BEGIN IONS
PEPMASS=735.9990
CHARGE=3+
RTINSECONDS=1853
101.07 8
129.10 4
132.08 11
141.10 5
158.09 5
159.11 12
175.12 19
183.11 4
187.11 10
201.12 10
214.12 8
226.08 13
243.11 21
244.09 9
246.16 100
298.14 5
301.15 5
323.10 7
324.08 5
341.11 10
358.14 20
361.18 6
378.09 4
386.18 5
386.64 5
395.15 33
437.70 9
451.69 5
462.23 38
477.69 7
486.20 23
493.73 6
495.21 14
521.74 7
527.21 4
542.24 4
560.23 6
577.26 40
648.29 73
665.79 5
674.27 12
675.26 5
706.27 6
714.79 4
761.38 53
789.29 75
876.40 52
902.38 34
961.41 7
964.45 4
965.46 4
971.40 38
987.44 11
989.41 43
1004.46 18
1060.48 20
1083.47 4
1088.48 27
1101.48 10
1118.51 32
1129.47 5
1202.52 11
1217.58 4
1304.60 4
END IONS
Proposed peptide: (+57.02)-GDRC(+57.02)QDLSVNQDLADTDAR - 0.65 or GD(+57.02)RC(+57.02)QDLSVNQDLADTDAR - 0.05
Observed mass: 2204.975 Da
Fragment annotation, taking the likeliest candidate:
- 101.07: imm(Q)
- 158.09: y1-NH3
- 159.11: SV-CO internal
- 175.12: y1
- 183.11: LS-H2O internal
- 187.11: SV internal
- 201.12: LS internal
- 214.12: VN internal
- 243.11: NQ internal
- 244.09: QD internal
- 246.16: y2
- 301.15: SVN internal
- 358.14: NQD internal
- 361.18: y3
- 386.64: b6-NH3(2+)
- 395.15: b6(2+)
- 451.69: b7(2+)
- 462.23: y4
- 486.20: b8-H2O(2+)
- 493.73: y9-H2O(2+)
- 495.21: b8(2+)
- 560.23: y5-NH3
- 577.26: y5
- 648.29: y6
- 665.79: b11(2+)
- 674.27: b5
- 714.79: b12-NH3(2+)
- 761.38: y7
- 789.29: b6
- 876.40: y8
- 902.38: b7
- 961.41: a8
- 971.40: b8-H2O
- 987.44: y9-NH3
- 989.41: b8
- 1004.46: y9
- 1060.48: a9
- 1088.48: b9
- 1101.48: y10-NH3
- 1118.51: y10
- 1202.52: b10
- 1217.58: y11
- 1304.60: y12

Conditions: The study's record names Homo sapiens and Mus musculus. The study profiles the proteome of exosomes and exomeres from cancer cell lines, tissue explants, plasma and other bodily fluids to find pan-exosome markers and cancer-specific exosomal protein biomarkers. Digestion: trypsin. Peptide fragmentation: HCD.